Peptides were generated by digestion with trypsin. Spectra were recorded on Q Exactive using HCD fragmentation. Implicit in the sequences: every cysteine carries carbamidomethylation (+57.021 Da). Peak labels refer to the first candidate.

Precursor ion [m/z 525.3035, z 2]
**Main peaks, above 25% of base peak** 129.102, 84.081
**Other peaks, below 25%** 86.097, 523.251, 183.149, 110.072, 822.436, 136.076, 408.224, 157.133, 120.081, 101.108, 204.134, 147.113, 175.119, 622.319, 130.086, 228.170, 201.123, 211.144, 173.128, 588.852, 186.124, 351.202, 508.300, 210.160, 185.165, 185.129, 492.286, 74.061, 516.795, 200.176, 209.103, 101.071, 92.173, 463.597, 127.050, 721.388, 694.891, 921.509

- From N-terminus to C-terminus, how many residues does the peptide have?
  Peptide length = 10 residues.

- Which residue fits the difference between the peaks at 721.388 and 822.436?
  With a residue mass of 101.048, threonine (T) matches the gap of 101.048.

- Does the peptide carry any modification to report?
  Yes, the peptide carries deamidation on N6.

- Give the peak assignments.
  74.061: imm(T)
84.081: imm(K-17)
101.108: a1
120.081: imm(F)
129.102: y1-18
130.086: y1-17
147.113: y1
186.124: y2-18
200.176: a2
204.134: y2
210.160: b2-18
211.144: b2-17
228.170: b2
351.202: y3
408.224: y4
523.251: y5
622.319: y6
721.388: y7
822.436: y8
921.509: y9

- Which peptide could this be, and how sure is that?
  KVTVVN[Deamidated]GFGK
Conf.: firm, 99%

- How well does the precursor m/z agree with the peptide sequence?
  +0.7 ppm, based on a calculated m/z of 525.3031.

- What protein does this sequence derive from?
  Dihydrolipoyl dehydrogenase (lpdA, B6ELF5), residues 109 to 118.

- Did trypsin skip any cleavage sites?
  1 altogether: after K1.